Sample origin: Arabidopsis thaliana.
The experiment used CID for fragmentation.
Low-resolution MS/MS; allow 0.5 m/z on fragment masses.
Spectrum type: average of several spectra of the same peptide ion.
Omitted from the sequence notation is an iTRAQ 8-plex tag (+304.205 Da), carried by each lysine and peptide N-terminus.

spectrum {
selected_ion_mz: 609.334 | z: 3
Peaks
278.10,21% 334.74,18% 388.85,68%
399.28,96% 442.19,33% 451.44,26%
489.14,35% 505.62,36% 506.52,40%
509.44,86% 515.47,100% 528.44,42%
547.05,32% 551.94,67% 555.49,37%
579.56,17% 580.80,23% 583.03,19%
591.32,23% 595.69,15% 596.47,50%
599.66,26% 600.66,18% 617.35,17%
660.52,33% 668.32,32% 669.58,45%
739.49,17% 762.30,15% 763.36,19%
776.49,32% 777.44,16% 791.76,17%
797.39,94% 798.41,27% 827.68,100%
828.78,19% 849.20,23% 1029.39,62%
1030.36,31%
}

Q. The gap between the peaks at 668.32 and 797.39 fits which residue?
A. Observed difference: 129.07. Matching residue: glutamate (E). Residue mass: 129.04.

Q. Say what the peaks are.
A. y4 = 489.14 | y5 = 617.35 | y9 = 1029.39 | y9(2+) = 515.47 | y10(2+) = 579.56 | b1 = 442.19 | b2(2+) = 278.10 | b3 = 668.32 | b3(2+) = 334.74 | b4 = 797.39 | b4(2+) = 399.28 | b6(2+) = 505.62 | b9(2+) = 669.58 | b10(2+) = 762.30 | b4 M+1 = 798.41 | y9 M+1 = 1030.36

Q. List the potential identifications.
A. HLLEPDTVQWAGR
Assignment confidence: high, 99%

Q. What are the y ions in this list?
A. y4, y5, y9 and y10.

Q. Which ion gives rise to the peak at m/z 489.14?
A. It is y4 at m/z 489.14: the last 4 residues (WAGR), charge 1+.

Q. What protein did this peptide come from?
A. UDP-D-apiose/UDP-D-xylose synthase 2 (AXS2, Q9SGE0), residues 57 to 69.